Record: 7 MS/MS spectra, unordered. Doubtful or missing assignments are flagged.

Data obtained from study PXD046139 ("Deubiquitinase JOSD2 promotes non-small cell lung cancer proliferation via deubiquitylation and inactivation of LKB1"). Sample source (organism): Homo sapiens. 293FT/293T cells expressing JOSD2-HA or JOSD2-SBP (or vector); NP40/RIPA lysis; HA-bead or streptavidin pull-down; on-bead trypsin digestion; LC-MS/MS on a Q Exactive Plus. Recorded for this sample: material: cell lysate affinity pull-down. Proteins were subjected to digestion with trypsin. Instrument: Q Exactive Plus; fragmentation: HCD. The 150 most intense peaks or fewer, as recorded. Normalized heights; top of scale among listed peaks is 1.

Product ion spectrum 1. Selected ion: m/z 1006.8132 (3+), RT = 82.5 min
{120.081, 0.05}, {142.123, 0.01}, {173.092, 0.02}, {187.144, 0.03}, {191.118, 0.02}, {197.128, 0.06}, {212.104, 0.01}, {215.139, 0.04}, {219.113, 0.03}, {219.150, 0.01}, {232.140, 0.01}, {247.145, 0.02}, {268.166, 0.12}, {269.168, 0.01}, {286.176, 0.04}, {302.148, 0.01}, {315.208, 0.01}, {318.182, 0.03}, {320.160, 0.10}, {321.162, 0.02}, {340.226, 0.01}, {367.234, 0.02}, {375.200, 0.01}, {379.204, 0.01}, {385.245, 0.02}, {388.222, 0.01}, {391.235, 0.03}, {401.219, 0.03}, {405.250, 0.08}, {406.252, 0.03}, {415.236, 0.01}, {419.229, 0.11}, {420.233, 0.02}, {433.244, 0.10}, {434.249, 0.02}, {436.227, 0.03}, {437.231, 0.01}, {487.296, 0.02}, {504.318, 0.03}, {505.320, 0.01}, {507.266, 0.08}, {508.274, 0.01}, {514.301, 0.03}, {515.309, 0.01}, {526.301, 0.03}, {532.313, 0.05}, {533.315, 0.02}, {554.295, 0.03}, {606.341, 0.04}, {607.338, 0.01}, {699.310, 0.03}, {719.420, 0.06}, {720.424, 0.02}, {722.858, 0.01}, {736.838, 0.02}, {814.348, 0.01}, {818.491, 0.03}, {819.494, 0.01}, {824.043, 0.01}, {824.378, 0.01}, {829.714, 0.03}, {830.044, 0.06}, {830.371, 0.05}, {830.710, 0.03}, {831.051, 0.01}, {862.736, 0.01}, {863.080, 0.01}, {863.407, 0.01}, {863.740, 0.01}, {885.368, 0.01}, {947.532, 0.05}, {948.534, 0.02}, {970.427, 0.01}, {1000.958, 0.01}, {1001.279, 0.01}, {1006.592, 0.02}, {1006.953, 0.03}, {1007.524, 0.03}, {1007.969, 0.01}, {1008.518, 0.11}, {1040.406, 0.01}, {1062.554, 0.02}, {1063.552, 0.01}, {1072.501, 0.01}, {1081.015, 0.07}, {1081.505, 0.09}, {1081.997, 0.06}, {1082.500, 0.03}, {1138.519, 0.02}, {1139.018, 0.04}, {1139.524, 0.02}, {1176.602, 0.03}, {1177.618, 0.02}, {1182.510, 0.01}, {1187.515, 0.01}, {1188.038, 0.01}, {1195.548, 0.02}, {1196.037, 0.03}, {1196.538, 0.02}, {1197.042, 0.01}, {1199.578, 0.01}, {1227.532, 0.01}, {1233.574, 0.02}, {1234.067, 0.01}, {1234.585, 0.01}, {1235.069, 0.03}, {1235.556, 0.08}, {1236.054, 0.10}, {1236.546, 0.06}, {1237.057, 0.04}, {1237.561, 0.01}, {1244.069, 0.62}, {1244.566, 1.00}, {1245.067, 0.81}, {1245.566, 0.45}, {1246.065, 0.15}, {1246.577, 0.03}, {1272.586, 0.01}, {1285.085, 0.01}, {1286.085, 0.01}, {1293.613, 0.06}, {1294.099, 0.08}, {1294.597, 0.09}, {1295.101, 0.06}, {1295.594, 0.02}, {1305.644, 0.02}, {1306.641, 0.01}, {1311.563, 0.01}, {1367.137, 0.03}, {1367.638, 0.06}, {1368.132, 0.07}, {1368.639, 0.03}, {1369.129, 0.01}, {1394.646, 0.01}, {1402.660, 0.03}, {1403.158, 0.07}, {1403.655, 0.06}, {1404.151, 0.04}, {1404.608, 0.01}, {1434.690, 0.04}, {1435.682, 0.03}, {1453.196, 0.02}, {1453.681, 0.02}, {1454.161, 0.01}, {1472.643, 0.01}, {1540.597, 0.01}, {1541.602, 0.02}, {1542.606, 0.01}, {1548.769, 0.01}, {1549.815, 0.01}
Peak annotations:
m/z 232.14: y2+ +GR
m/z 379.20: y3+ +F
m/z 436.23: y4+ +G
m/z 507.27: y5+ +A
m/z 606.34: y6+ +V
m/z 719.42: y7+ +L
m/z 818.49: y8+ +V
m/z 947.53: y9+ +E
m/z 1062.55: y10+ +D
m/z 1176.60: y11+ +N
m/z 1305.64: y12+ +E
m/z 1081.02: y19++
m/z 1138.52: y20++ +D
m/z 1195.55: y21++ +N
m/z 1244.07: y22++ +P
m/z 1293.61: y23++ +V
m/z 1367.14: y24++ +F
m/z 1402.66: y25++ +A
m/z 1453.20: y26++ +T
m/z 215.14: b2+ +IT
m/z 286.18: b3+ +A
m/z 433.24: b4+ +F
m/z 532.31: b5+ +V
m/z 1072.50: y19-NH3++
m/z 1235.07: y22-H2O++
m/z 1235.56: y22-NH3++
m/z 1285.09: y23-NH3++
m/z 197.13: b2-H2O+
m/z 268.17: b3-H2O+
m/z 415.24: b4-H2O+
m/z 514.30: b5-H2O+
m/z 187.14: a2+
m/z 405.25: a4+
m/z 504.32: a5+
m/z 173.09: int TA
m/z 191.12: int AF-CO
m/z 212.10: int PN
m/z 219.11: int AF
m/z 219.15: int FV-CO
m/z 247.15: int FV
m/z 302.15: int TAF-H2O
m/z 318.18: int AFV
m/z 320.16: int TAF
m/z 375.20: int LNF
m/z 419.23: int TAFV
m/z 120.08: immonium F
m/z 269.17: b3-H2O+ isotope
m/z 321.16: int TAF isotope
m/z 406.25: a4+ isotope
m/z 420.23: int TAFV isotope
m/z 434.25: b4+ isotope
m/z 437.23: y4+ isotope
m/z 505.32: a5+ isotope
m/z 533.32: b5+ isotope
m/z 720.42: y7+ isotope
m/z 819.49: y8+ isotope
m/z 948.53: y9+ isotope
m/z 1063.55: y10+ isotope
m/z 1139.02: y20++ isotope
m/z 1139.52: y20++ 2nd isotope
m/z 1236.05: y22-NH3++ isotope
m/z 1236.55: y22-NH3++ 2nd isotope
m/z 1237.06: y22-NH3++ 3rd isotope
m/z 1244.57: y22++ isotope
m/z 1245.07: y22++ 2nd isotope
m/z 1245.57: y22++ 3rd isotope
m/z 1306.64: y12+ isotope
m/z 1367.64: y24++ isotope
m/z 1368.13: y24++ 2nd isotope
m/z 1368.64: y24++ 3rd isotope
m/z 1403.16: y25++ isotope
m/z 1403.66: y25++ 2nd isotope
m/z 1404.15: y25++ 3rd isotope
Ranking:
1) ITAFVPNDGC[Carbamidomethyl]LNFIEENDEVLVAGFGR + a sodium ion in place of a proton (+21.982 Da) (site open) - 90%

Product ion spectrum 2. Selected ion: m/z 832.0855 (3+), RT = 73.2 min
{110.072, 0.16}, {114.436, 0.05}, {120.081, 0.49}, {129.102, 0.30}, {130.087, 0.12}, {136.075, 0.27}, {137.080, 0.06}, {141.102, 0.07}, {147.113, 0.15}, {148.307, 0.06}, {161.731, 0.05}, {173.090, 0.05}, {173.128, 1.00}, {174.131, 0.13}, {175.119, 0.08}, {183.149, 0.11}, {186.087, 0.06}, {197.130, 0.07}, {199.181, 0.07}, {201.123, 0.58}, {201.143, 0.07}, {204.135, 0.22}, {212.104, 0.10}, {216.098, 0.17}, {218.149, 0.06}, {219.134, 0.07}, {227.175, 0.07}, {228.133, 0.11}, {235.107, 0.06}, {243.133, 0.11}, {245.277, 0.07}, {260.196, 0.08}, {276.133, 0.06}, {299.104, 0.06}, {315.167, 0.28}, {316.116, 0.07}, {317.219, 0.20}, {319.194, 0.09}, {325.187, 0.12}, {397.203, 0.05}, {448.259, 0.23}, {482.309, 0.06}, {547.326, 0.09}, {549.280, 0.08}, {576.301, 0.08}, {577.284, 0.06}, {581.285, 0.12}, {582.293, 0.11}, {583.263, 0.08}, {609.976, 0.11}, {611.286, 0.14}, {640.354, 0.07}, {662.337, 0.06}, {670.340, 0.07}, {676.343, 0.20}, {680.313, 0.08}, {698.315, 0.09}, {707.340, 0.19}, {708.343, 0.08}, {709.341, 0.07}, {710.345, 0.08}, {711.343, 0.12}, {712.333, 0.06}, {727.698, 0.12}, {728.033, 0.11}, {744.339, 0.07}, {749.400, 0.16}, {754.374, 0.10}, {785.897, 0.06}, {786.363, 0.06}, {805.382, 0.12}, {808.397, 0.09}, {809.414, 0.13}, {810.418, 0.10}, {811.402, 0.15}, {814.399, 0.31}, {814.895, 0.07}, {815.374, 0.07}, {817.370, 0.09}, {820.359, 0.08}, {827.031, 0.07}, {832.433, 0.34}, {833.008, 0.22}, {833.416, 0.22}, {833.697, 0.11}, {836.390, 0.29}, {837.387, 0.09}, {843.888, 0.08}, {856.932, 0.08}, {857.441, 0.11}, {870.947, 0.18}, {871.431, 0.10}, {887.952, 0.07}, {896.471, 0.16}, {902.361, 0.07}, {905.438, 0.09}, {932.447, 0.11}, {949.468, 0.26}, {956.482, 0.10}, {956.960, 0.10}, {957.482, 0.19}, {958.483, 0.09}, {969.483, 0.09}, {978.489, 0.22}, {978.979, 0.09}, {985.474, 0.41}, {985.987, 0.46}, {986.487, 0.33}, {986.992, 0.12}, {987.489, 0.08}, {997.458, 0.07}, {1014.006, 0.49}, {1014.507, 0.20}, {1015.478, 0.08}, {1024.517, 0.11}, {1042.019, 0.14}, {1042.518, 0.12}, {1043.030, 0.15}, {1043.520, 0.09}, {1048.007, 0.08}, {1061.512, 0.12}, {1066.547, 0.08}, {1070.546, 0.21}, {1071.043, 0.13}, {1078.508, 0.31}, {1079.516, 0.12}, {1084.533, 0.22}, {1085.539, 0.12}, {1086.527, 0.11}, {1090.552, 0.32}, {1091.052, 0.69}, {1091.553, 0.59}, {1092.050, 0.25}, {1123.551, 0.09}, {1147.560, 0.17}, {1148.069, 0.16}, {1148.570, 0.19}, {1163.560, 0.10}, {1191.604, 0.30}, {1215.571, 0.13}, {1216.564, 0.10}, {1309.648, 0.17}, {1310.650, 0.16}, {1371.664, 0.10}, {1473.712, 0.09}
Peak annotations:
m/z 147.11: y1+ +K
m/z 260.20: y2+ +L
m/z 448.26: y3+ +M[Carbamidomethyl]
m/z 547.33: y4+ +V
m/z 809.41: y6+ +DF
m/z 1024.52: y8+ +TN
m/z 1309.65: y11+ +GEV
m/z 805.38: y13++ +HY
m/z 956.96: y16++ +GFV
m/z 985.47: y17++ +G
m/z 1042.02: y18++ +L
m/z 1090.55: y19++ +P
m/z 1147.56: y20++ +N
m/z 201.12: b2+ +SI
m/z 315.17: b3+ +N
m/z 1371.66: b13+
m/z 129.10: y1-H2O+
m/z 130.09: y1-NH3+
m/z 1015.48: b19-NH3++
m/z 173.13: a2+
m/z 228.13: int LGG
m/z 325.19: int INP
m/z 110.07: immonium H
m/z 120.08: immonium F
m/z 136.08: immonium Y
m/z 137.08: immonium Y isotope
m/z 174.13: a2+ isotope
m/z 810.42: y6+ isotope
m/z 1042.52: y18++ isotope
m/z 1091.05: y19++ isotope
m/z 1091.55: y19++ 2nd isotope
m/z 1092.05: y19++ 3rd isotope
m/z 1148.07: y20++ isotope
m/z 1148.57: y20++ 2nd isotope
m/z 1310.65: y11+ isotope
Ranking:
1) SINPLGGFVHYGEVTNDFVM[Carbamidomethyl]LK - 70%
2) none of these - 30%

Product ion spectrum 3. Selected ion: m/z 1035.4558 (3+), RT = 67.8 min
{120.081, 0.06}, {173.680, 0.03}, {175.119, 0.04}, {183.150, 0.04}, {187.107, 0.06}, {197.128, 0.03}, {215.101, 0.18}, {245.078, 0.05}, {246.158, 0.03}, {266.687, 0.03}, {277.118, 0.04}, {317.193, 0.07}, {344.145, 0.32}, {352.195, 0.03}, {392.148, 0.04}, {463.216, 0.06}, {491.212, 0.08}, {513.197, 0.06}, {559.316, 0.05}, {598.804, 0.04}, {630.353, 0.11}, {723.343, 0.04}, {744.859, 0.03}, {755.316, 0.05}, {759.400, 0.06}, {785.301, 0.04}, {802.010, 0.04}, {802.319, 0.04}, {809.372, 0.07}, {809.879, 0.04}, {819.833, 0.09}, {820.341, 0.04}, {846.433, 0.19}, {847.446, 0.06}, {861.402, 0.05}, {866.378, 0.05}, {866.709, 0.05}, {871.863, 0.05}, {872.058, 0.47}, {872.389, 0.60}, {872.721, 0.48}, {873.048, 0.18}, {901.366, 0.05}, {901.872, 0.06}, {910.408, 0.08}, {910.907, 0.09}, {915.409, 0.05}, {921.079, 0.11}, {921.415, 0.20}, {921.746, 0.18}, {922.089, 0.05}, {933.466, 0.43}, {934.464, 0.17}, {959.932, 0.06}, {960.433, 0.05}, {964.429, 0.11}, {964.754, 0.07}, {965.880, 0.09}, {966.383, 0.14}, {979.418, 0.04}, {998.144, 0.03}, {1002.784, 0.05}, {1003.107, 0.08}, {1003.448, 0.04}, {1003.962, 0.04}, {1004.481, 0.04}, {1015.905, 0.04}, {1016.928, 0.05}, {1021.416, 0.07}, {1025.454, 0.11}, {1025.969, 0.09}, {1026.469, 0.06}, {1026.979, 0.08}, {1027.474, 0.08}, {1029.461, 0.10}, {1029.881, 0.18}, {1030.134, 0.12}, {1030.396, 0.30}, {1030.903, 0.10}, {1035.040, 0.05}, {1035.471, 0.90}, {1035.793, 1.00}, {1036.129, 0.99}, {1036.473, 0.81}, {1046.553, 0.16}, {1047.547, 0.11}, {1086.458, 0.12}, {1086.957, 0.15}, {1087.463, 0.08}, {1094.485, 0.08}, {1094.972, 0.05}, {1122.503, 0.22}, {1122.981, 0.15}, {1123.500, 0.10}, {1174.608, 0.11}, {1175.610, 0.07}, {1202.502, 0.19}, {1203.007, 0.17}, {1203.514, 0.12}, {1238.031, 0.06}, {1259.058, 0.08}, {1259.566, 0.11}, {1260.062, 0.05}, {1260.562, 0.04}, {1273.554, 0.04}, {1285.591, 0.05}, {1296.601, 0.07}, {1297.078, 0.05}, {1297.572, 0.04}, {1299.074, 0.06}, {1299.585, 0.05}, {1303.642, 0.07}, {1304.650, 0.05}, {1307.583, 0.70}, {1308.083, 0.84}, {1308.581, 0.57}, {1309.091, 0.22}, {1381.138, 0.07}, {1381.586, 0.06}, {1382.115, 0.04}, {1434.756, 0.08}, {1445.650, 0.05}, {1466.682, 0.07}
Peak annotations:
m/z 175.12: y1+ +R
m/z 246.16: y2+ +A
m/z 317.19: y3+ +A
m/z 559.32: y5+ +LE
m/z 630.35: y6+ +A
m/z 759.40: y7+ +E
m/z 846.43: y8+ +S
m/z 933.47: y9+ +S
m/z 1046.55: y10+ +L
m/z 1174.61: y11+ +Q
m/z 1303.64: y12+ +E
m/z 809.37: y14++ +E[Cation:Na]Y
m/z 910.41: y16++ +SD
m/z 959.93: y17++ +V
m/z 1025.45: y18++ +M
m/z 1122.50: y20++ +GH
m/z 1202.50: y21++ +C[Carbamidomethyl]
m/z 1259.06: y22++ +L
m/z 1307.58: y23++ +P
m/z 1381.14: y24++ +F
m/z 921.08: y24+++
m/z 1445.65: y25++ +E
m/z 215.10: b2+ +VD
m/z 344.15: b3+ +E
m/z 491.21: b4+ +F
m/z 1285.59: b11+
m/z 819.83: b14++ +SDE[Cation:Na]
m/z 901.37: b15++ +Y
m/z 965.88: b16++ +E
m/z 1086.46: b18++ +QL
m/z 1238.03: b21++ +SSE
m/z 1273.55: b22++ +A
m/z 901.87: y16-NH3++
m/z 1016.93: y18-NH3++
m/z 1299.07: y23-NH3++
m/z 1021.42: b17-NH3++
m/z 187.11: a2+
m/z 463.22: a4+
m/z 1029.46: prec-H2O+++
m/z 245.08: int DE
m/z 277.12: int EF
m/z 392.15: int DEF
m/z 120.08: immonium F
m/z 809.88: y14++ isotope
m/z 820.34: b14++ isotope
m/z 910.91: y16++ isotope
m/z 921.42: y24+++ isotope
m/z 921.75: y24+++ 2nd isotope
m/z 934.46: y9+ isotope
m/z 960.43: y17++ isotope
m/z 966.38: b16++ isotope
m/z 1086.96: b18++ isotope
m/z 1087.46: b18++ 2nd isotope
m/z 1175.61: y11+ isotope
m/z 1203.01: y21++ isotope
m/z 1203.51: y21++ 2nd isotope
m/z 1259.57: y22++ isotope
m/z 1260.06: y22++ 2nd isotope
m/z 1260.56: y22++ 3rd isotope
m/z 1299.59: y23-NH3++ isotope
m/z 1304.65: y12+ isotope
m/z 1308.08: y23++ isotope
m/z 1308.58: y23++ 2nd isotope
m/z 1309.09: y23++ 3rd isotope
Ranking:
1) VDEFPLC[Carbamidomethyl]GHMVSDEYEQLSSEALEAAR + a sodium ion in place of a proton (+21.982 Da) (site open) - 90%

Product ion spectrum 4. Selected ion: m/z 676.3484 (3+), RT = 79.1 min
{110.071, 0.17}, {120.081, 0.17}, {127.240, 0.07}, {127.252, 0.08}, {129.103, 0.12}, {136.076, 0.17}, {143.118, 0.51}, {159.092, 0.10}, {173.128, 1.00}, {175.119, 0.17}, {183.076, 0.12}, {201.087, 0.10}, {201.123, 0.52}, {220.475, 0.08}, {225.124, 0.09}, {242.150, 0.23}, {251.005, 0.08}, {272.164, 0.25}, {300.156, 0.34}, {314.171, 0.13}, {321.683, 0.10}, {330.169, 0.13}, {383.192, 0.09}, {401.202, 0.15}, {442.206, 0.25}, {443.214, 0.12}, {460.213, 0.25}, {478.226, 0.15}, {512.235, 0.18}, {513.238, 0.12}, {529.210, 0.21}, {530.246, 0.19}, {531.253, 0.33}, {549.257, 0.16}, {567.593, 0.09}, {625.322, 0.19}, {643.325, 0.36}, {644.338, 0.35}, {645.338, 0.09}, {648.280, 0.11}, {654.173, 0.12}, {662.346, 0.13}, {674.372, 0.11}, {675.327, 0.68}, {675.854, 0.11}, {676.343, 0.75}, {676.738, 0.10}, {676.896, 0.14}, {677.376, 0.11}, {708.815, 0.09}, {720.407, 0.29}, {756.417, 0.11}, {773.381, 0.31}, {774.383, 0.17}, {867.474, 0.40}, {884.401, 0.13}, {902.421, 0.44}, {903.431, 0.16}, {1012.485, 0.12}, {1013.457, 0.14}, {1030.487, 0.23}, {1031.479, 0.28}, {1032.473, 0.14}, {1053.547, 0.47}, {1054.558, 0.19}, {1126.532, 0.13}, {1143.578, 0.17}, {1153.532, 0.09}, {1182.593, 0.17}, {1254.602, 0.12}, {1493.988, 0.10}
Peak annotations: nothing assigned
Ranking: no confident match

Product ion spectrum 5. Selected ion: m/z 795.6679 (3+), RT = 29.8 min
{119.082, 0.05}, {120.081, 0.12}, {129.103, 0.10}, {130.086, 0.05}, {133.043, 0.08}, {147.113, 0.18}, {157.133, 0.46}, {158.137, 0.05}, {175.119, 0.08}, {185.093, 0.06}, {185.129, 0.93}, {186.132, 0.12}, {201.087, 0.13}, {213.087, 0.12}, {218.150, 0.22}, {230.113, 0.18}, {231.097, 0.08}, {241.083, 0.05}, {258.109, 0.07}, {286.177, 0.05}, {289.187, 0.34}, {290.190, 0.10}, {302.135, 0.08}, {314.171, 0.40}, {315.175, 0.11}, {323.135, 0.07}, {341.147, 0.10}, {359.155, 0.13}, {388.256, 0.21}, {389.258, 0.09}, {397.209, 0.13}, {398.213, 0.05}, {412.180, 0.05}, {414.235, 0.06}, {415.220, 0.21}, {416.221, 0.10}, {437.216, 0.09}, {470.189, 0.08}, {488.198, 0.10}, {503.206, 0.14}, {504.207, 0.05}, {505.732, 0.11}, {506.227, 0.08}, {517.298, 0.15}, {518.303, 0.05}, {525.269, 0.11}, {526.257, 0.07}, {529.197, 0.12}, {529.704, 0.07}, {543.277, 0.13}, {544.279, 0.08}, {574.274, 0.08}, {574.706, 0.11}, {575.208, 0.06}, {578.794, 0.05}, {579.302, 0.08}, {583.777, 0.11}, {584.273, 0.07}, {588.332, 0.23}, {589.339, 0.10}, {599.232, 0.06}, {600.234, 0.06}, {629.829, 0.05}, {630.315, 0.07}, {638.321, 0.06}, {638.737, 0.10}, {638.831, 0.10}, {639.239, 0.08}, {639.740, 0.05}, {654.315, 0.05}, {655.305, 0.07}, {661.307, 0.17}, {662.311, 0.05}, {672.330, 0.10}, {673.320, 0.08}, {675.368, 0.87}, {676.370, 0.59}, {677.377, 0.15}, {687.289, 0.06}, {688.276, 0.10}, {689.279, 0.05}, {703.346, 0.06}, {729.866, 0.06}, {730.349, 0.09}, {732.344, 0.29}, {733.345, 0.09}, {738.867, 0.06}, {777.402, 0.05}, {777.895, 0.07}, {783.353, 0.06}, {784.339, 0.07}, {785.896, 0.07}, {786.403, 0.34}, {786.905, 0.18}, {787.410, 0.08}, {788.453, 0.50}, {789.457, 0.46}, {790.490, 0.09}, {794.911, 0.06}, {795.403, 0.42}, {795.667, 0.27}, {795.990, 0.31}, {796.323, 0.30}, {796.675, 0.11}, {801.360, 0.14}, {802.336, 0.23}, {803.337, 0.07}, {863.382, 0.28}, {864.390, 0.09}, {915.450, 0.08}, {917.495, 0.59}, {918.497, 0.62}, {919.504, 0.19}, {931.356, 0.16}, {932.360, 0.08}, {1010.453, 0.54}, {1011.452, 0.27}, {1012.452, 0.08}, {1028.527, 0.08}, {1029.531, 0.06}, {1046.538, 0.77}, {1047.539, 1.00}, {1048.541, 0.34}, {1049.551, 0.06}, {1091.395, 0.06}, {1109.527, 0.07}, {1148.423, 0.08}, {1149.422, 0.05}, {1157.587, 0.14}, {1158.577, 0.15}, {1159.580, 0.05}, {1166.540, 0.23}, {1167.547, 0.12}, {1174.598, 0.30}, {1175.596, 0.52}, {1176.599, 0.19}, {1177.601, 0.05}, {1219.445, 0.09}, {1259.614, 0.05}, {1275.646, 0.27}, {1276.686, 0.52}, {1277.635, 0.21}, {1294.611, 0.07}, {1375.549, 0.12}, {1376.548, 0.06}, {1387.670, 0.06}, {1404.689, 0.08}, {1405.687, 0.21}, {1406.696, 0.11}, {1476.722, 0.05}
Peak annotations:
m/z 175.12: y1+ +R
m/z 437.22: y3+ +FD
m/z 574.27: y4+ +H
m/z 661.31: y5+ +S
m/z 732.34: y6+ +A
m/z 863.38: y7+ +M
m/z 1010.45: y8+ +F
m/z 505.73: y8++
m/z 1109.53: y9+ +V
m/z 1166.54: y10+ +G
m/z 583.78: y10++
m/z 1294.61: y12+ +GA
m/z 503.21: b3+ +RE[Carbamidomethyl]C[Carbamidomethyl]
m/z 687.29: b5+ +PS
m/z 931.36: b7+ +DE
m/z 1091.40: b8+ +C[Carbamidomethyl]
m/z 1148.42: b9+ +G
m/z 574.71: b9++
m/z 1219.45: b10+ +A
m/z 638.74: b11++ +G
m/z 1375.55: b12+ +V
m/z 688.28: b12++
m/z 795.67: prec+++
m/z 120.08: immonium F
m/z 133.04: immonium C(cam)
m/z 504.21: b3+ isotope
m/z 575.21: b9++ isotope
m/z 639.24: b11++ isotope
m/z 639.74: b11++ 2nd isotope
m/z 662.31: y5+ isotope
m/z 733.35: y6+ isotope
m/z 864.39: y7+ isotope
m/z 932.36: b7+ isotope
m/z 1011.45: y8+ isotope
m/z 1012.45: y8+ 2nd isotope
m/z 1149.42: b9+ isotope
m/z 1167.55: y10+ isotope
m/z 1376.55: b12+ isotope
Ranking:
1) RE[Carbamidomethyl]C[Carbamidomethyl]PSDEC[Carbamidomethyl]GAGVFMASHFDR - 40%
2) [Carbamidomethyl]-REC[Carbamidomethyl]PSDEC[Carbamidomethyl]GAGVFMASHFDR - 30%
3) none of these - 30%
Localization is not certain.

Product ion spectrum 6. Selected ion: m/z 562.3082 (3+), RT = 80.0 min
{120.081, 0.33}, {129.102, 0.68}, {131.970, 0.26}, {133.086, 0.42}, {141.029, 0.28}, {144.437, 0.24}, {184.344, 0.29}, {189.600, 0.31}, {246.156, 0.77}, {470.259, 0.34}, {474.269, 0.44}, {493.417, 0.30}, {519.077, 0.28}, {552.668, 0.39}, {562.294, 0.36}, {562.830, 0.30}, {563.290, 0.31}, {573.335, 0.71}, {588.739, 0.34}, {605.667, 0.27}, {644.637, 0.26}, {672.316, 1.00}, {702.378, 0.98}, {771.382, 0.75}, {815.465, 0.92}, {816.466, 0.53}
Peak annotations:
m/z 246.16: y2+ +AR
m/z 474.27: y4+ +LD
m/z 573.34: y5+ +V
m/z 702.38: y6+ +E
m/z 815.47: y7+ +L
m/z 470.26: b4+
m/z 672.32: b6+ +SD
m/z 771.38: b7+ +V
m/z 129.10: a1+
m/z 816.47: y7+ isotope
Ranking:
1) [Carbamidomethyl]-VIEASDVVLEVLDAR - 70%
2) none of these - 30%

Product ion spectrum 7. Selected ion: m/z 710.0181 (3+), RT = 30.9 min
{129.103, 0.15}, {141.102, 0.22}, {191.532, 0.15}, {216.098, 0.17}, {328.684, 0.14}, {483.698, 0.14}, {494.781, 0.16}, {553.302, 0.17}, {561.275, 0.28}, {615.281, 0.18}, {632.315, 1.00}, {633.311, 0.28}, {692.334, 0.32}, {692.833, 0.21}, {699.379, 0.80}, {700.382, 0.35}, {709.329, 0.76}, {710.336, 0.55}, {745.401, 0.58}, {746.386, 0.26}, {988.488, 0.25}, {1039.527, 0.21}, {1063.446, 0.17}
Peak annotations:
m/z 561.28: y5+
m/z 632.32: y6+ +A
m/z 745.40: y7+ +I
m/z 988.49: y9+ +NE
m/z 699.38: b5+
m/z 1039.53: b8+ +PNE
m/z 692.33: b11++ +TNE
m/z 615.28: y6-NH3+
m/z 216.10: int TN
m/z 692.83: b11++ isotope
m/z 700.38: b5+ isotope
Ranking:
1) KVWLD[Carbamidomethyl]PNETNEIANANSR - 20%
2) [Carbamidomethyl]-KVWLDPNETNEIANANSR - 15%
3) none of these - 65%
Localization is not certain.